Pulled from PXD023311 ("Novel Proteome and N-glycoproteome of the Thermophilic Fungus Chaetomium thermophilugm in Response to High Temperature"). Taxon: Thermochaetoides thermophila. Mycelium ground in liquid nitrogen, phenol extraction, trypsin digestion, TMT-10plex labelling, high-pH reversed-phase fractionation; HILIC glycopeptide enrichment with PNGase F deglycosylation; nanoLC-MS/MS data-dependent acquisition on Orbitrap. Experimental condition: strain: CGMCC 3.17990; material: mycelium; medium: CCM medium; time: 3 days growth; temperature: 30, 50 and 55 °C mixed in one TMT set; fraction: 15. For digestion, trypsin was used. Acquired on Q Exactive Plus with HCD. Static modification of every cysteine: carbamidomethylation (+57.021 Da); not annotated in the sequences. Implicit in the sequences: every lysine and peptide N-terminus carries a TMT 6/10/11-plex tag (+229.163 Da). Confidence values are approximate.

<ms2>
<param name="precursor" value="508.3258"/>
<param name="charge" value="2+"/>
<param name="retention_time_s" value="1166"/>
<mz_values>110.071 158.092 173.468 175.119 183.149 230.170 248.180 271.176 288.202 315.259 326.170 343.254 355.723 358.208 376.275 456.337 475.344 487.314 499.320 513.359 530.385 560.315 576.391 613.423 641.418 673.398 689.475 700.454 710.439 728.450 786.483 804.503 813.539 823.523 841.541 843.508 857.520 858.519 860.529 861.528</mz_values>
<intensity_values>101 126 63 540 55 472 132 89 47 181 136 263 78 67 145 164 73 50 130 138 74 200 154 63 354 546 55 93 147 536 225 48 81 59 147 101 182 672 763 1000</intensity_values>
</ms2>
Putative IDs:
#1 LLGQSLR | 0.85
#2 ILGQSLR | 0.10
Mods: only the fixed ones | Monoisotopic mass: 1014.6389 Da | Explained intensity: 52%
Ion assignments for the first candidate:
158.092 → y1-NH3
175.119 → y1
230.170 → cleaved tag
271.176 → y2-NH3
288.202 → y2
315.259 → a1
343.254 → b1
358.208 → y3-NH3
456.337 → b2
499.320 → precursor-H2O++
513.359 → b3
560.315 → y5
613.423 → a4
641.418 → b4
673.398 → y6
700.454 → a5
710.439 → b5-H2O
728.450 → b5
813.539 → a6
823.523 → b6-H2O
841.541 → b6